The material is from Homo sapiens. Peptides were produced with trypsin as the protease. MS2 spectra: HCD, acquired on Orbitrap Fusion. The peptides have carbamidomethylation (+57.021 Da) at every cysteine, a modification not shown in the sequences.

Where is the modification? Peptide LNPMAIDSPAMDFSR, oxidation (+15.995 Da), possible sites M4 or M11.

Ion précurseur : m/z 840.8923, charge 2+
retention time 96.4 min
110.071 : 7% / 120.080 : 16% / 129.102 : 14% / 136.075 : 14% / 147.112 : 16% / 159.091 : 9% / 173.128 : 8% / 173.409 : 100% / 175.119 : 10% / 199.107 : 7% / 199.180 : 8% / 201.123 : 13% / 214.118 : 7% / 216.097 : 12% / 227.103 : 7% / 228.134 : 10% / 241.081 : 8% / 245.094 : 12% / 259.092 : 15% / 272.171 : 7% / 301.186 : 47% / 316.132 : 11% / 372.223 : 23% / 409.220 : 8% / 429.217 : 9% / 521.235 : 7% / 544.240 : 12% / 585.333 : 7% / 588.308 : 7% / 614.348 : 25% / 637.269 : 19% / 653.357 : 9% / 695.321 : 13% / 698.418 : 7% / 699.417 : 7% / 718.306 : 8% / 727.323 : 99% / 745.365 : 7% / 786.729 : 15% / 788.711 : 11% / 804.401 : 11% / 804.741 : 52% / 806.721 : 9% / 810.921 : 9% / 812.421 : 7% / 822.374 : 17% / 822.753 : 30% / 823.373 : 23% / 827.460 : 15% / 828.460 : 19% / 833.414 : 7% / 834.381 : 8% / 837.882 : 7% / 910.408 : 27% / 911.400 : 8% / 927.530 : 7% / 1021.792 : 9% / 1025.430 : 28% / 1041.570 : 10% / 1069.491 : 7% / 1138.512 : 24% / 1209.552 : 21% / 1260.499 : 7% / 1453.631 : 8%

When tested against y8 at 910.408, y9 at 1025.430 and y10 at 1138.512, the placement at M4 holds and the placement at M11 does not. The peptide is LNPM(+15.99)AIDSPAMDFSR, with the modification on M4.

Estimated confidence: 99%
Interpreted peaks: 120.080 F immonium, 175.119 y1, 228.134 b2, 316.132 internal-PM(+15.99)A, 409.220 y3, 429.217 internal-PM(+15.99)AI, 544.240 internal-PM(+15.99)AID, 637.269 y5-H2O, 695.321 y13-CH4SO 2+, 727.323 y13 2+, 823.373 y7, 910.408 y8, 1025.430 y9, 1138.512 y10, 1209.552 y11, 1453.631 y13
Another precursor seems to contribute: EEMSQLTGQNSGDVNVEINVAPGK, 3+, precursor 839.40. Ions: 147.112 y1, 259.092 b2, 301.186 y3, 372.223 y4, 585.333 y6, 698.418 y7, 718.306 b6, 827.460 y8